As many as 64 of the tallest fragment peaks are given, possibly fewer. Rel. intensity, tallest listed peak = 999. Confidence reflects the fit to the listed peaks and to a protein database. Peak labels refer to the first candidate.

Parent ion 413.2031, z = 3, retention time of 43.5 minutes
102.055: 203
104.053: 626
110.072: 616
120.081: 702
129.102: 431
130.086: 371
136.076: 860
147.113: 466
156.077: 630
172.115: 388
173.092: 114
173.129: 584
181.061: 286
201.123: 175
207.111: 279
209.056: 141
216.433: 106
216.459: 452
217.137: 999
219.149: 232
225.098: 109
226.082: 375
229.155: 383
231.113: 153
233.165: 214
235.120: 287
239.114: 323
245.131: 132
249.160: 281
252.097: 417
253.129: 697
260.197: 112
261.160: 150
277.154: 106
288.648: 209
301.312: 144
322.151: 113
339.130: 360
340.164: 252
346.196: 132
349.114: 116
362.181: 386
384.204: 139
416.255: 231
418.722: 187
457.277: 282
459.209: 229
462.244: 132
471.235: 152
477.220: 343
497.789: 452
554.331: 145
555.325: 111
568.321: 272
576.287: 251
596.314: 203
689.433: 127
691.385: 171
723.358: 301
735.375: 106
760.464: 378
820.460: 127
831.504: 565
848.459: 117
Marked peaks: a1 = 102.055, imm. H = 110.072, imm. F = 120.081, y1 = 156.077, b2-H2O = 226.082, y2-H2O = 235.120, y4++ = 239.114, y2 = 253.129, y5++ = 288.648, y3-H2O = 322.151, y3 = 340.164, y6++ = 362.181, int FVH = 384.204, y7++ = 418.722, y4-H2O = 459.209, y8++ = 462.244, int FVHS = 471.235, y4 = 477.220, y5 = 576.287, y6 = 723.358
Candidate: ENASIFVHSPH
Estimated confidence: 0.99
PTMs: none
Formula: C55H80N16O17
Calculated monoisotopic mass: 1236.5887 Da
Mass error: -1.0 ppm
Bond coverage: 8 of 10
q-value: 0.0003
Source protein: Neurobeachin (Nbea, Q9EPN1)
Position in protein: 454-464
Residues whose order the peaks leave open: E1-A3

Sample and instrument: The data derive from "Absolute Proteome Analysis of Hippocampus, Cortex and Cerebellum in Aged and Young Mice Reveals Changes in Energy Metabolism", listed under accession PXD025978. Sample source (organism): Mus musculus. Experimental condition: strain: C57BL/10J; extract: SDS lysate, MED FASP LysC and trypsin digest. Enzyme used for proteolysis: trypsin. MS2 spectra: HCD, acquired on Q Exactive HF.